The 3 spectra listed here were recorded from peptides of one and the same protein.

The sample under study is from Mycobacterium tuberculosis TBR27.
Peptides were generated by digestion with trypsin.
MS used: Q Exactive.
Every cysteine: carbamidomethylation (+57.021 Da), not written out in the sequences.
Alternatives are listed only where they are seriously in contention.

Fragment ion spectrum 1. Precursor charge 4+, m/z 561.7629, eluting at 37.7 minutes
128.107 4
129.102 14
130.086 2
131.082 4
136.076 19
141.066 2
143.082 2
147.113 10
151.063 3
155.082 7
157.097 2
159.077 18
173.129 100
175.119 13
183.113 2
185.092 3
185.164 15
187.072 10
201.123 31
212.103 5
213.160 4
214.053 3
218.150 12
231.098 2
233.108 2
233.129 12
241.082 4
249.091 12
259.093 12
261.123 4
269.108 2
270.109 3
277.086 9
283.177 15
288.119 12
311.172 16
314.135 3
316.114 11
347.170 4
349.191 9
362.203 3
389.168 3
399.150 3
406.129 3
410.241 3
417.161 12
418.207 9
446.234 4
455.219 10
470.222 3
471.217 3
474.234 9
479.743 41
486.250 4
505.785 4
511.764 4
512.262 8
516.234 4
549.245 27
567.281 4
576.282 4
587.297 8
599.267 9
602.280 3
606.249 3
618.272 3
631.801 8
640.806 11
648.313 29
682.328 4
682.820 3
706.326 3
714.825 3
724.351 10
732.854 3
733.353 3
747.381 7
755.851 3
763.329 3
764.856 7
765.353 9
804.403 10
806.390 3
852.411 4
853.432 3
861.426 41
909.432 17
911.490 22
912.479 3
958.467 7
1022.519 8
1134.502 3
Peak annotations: 147.11 (y1 +K); 218.15 (y2 +A); 349.19 (y3 +M); 486.25 (y4 +H); 587.30 (y5 +T); 724.35 (y6 +H); 852.41 (y8 +GA); 909.43 (y9 +G); 455.22 (y9(2+)); 1022.52 (y10 +L); 511.76 (y10(2+)); 576.28 (y11(2+) +E); 640.81 (y12(2+) +E); 201.12 (b2 +TV); 129.10 (y1-H2O); 130.09 (y1-NH3); 567.28 (y11-H2O(2+)); 631.80 (y12-H2O(2+)); 183.11 (b2-H2O); 470.22 (b5-H2O); 599.27 (b6-H2O); 173.13 (a2); 270.11 (TGE-H2O internal); 288.12 (TGE internal); 316.11 (GEE internal); 406.13 (M(ox)EE internal); 417.16 (TGEE internal)
First choice: TVTGEEVTM(ox)EELGGAHTHMAK
Match confidence: 0.99

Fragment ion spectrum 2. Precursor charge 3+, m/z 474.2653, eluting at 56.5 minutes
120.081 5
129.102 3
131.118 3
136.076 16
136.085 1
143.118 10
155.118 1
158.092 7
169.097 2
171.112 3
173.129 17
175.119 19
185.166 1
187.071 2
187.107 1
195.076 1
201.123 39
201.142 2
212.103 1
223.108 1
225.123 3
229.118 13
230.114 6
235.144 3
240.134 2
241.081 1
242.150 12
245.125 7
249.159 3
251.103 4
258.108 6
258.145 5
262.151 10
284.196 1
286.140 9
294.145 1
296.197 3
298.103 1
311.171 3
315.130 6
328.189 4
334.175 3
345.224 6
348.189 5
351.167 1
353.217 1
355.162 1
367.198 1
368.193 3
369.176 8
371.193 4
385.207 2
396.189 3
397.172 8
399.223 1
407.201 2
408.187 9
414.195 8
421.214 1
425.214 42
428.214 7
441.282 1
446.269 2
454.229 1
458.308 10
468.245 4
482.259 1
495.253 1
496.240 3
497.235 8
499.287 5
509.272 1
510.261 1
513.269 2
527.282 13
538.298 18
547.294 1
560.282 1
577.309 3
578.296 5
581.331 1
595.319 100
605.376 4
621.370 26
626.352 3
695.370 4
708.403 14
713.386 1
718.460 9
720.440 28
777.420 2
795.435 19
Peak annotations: 175.12 (y1 +R); 262.15 (y2 +S); 425.21 (y3 +Y); 538.30 (y4 +L); 595.32 (y5 +G); 708.40 (y6 +L); 795.44 (y7 +S); 242.15 (b2 +IQ); 371.19 (b3 +E); 428.21 (b4 +G); 527.28 (b5 +V); 626.35 (b6 +V); 713.39 (b7 +S); 158.09 (y1-NH3); 245.13 (y2-NH3); 407.20 (y3-H2O); 408.19 (y3-NH3); 577.31 (y5-H2O); 578.30 (y5-NH3); 777.42 (y7-H2O); 225.12 (b2-NH3); 509.27 (b5-H2O); 510.26 (b5-NH3); 695.37 (b7-H2O); 499.29 (a5); 143.12 (LG-CO internal); 169.10 (VS-H2O internal); 171.11 (LG internal); 173.13 (SL-CO internal); 187.07 (EG internal); 187.11 (VS internal); 201.12 (SL internal); 223.11 (YS-CO internal); 230.11 (QE-CO internal); 240.13 (SLG-H2O internal); 251.10 (YS internal); 258.11 (QE internal); 258.15 (SLG internal); 284.20 (LGL internal); 286.14 (EGV internal); 315.13 (QEG internal); 334.18 (GLY internal); 385.21 (EGVV internal); 414.20 (QEGV internal); 421.21 (GLYS internal); 136.08 (immonium Y)
First choice: IQEGVVSLGLYSR
Match confidence: 0.99

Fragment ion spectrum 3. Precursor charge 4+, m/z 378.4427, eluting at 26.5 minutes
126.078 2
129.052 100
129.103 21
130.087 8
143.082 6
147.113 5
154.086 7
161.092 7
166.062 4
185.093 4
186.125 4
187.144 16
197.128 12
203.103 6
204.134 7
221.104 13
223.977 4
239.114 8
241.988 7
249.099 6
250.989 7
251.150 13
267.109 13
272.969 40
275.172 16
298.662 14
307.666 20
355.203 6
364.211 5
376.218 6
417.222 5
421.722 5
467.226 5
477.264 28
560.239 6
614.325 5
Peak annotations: 147.11 (y1 +K); 204.13 (y2 +G); 275.17 (y3 +A); 376.22 (y4 +T); 477.26 (y5 +T); 614.33 (y6 +H); 307.67 (y6(2+)); 364.21 (y7(2+) +I); 421.72 (y8(2+) +D); 129.10 (y1-H2O); 130.09 (y1-NH3); 186.13 (y2-H2O); 298.66 (y6-H2O(2+)); 355.20 (y7-H2O(2+)); 161.09 (a2); 467.23 (HTID internal)
First choice: STEHTIDIHTTAGK
Match confidence: 0.99

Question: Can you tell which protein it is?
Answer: Biotin-dependent acetyl-/propionyl-coenzyme A carboxylase beta5 subunit (accD5, P9WQH7).

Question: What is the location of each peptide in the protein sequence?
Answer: STEHTIDIHTTAGK (15-28), IQEGVVSLGLYSR (157-169), TVTGEEVTMEELGGAHTHMAK (224-244).

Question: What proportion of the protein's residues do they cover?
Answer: They cover 48 of 548 residues (9%).